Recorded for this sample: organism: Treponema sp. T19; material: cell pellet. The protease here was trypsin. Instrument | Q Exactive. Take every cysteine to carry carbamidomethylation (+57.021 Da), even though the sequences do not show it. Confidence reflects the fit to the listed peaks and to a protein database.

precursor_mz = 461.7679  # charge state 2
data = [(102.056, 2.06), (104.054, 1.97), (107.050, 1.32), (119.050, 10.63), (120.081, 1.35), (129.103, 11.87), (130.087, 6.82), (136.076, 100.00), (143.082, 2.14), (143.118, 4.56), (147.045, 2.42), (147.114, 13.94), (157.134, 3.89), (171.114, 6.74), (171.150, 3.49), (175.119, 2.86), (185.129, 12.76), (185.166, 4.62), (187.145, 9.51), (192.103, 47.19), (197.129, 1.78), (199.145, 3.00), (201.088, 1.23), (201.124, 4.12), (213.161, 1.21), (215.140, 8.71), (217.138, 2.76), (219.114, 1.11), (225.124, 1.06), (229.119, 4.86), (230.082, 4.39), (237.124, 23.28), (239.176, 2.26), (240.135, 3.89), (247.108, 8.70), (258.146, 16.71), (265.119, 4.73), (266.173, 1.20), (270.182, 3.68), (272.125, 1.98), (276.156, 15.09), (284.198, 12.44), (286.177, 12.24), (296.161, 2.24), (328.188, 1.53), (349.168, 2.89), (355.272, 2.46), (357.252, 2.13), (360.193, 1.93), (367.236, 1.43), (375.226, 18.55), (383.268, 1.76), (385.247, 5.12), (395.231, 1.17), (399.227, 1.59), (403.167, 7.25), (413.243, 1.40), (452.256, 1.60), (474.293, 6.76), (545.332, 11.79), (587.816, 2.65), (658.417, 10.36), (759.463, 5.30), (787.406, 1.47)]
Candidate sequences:
1) YTLAVVEK [very strong, 99%]
PTMs: none; Formula: C43H71N9O13; Calculated mass: 921.5171 Da; Residues the ladder does not order: none
Peak annotations: 147.114 y1, 276.156 y2, 375.226 y3, 474.293 y4, 545.332 y5, 658.417 y6, 759.463 y7, 265.119 b2, 129.103 y1-H2O, 130.087 y1-NH3, 258.146 y2-H2O, 247.108 b2-H2O, 360.193 b3-H2O, 237.124 a2, 143.118 internal-AV-CO, 157.134 internal-LA-CO, 171.114 internal-AV, 171.150 internal-VV-CO, 185.129 internal-LA, 187.145 internal-TL-CO, 197.129 internal-TL-H2O, 199.145 internal-VV, 201.124 internal-VE-CO, 215.140 internal-TL, 229.119 internal-VE, 270.182 internal-AVV, 284.198 internal-LAV, 286.177 internal-TLA, 328.188 internal-VVE, 383.268 internal-LAVV, 385.247 internal-TLAV, 399.227 internal-AVVE, 102.056 immonium E, 136.076 immonium Y